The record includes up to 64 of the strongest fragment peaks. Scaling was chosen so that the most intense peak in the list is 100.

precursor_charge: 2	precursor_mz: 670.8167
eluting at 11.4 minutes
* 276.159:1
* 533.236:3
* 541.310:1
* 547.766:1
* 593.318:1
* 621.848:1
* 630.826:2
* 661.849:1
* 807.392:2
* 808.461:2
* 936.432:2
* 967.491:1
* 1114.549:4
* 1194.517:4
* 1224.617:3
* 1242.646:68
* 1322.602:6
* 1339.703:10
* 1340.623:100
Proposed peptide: RRVS(+79.97)EVEEEK [strong]
Formula: C51H90N17O23P | Bond coverage: 4 of 9 | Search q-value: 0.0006 | Taxon: Homo sapiens | Residues whose order the peaks leave open: R1-V6
Fragment matches: 276.159 = y2 +EK | 807.392 = b6 | 936.432 = b7 +E | 533.236 = b8++ +E | 1194.517 = b9 +E | 967.491 = b8-H3PO4 | 1340.623 = prec

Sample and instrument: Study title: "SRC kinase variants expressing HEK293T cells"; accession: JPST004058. The sample was obtained from Homo sapiens. Sample conditions: strain: HEK293T; material: cell lysate; extract: TiO2 phosphopeptide enrichment. Digestion was done with trypsin.